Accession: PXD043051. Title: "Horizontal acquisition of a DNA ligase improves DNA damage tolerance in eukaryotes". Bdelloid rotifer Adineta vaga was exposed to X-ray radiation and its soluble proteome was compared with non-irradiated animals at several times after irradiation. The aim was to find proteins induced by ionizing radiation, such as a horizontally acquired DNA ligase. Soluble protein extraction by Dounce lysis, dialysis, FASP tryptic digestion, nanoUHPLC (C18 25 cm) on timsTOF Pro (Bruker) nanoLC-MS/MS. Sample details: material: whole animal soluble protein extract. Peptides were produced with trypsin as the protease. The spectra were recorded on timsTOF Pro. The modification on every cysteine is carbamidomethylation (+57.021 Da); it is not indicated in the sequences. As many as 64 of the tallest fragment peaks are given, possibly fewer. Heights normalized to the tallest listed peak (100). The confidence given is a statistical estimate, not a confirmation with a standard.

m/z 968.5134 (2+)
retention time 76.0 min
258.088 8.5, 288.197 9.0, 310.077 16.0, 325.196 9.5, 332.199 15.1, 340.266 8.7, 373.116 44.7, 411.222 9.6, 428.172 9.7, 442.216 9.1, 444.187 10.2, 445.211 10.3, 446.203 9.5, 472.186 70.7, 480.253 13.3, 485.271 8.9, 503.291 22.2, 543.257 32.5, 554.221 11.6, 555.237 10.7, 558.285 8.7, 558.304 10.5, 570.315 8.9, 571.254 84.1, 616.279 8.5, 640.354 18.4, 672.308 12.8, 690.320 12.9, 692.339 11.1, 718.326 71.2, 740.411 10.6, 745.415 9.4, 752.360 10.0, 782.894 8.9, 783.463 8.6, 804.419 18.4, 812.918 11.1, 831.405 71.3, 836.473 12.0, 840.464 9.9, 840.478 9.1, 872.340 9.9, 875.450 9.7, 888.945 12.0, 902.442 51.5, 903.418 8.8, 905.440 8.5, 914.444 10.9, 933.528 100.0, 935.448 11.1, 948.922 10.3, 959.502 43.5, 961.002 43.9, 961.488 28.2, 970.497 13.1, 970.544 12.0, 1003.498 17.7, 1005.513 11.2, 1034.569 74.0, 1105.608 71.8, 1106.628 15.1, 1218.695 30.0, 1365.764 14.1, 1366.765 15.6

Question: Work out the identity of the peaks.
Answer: [(258.088, "b2"), (332.199, "FLA internal"), (373.116, "b3"), (411.222, "PDVV internal"), (472.186, "b4"), (503.291, "y5"), (543.257, "a5"), (571.254, "b5"), (640.354, "y6"), (718.326, "b6"), (831.405, "b7"), (836.473, "y8"), (902.442, "b8"), (933.528, "y9"), (959.502, "p-H2O²⁺"), (1003.498, "b9"), (1034.569, "y10"), (1105.608, "y11"), (1218.695, "y12"), (1365.764, "y13"), (1366.765, "y13 M+1")]

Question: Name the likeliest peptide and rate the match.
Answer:
1. CPDVVFLATPPVHGSIAR - high

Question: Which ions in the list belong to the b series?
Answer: b2, b3, b4, b5, b6, b7, b8 and b9.

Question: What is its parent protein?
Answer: Sorbitol dehydrogenase (EDS130_LOCUS11311, A0A814BUL5, Adineta ricciae), residues 113 to 130; the same sequence is also encoded elsewhere (other genes: 9).

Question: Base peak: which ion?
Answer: The m/z 933.528 peak is y9, meaning the last 9 residues (PPVHGSIAR), charge 1+.